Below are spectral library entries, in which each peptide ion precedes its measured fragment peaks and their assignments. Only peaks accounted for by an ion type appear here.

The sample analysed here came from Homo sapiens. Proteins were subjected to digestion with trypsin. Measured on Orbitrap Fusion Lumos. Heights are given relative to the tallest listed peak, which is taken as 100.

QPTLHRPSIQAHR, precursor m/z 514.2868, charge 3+
110.071	7	H immonium
112.087	2	R-NH3 immonium
175.119	14	y1
208.108	8	b2-H2O
251.150	3	internal-LH
309.158	2	b3-H2O
383.216	4	y3
471.603	3	y12+++
482.779	13	y8++
508.286	61	precursor-H2O+++
508.618	100	precursor-NH3+++
511.275	3	y4
551.307	20	y9++
560.289	3	b5-NH3
607.854	6	y10++
649.858	3	y11-NH3++
658.374	21	y11++
808.442	7	y7
Conf.: high, 99%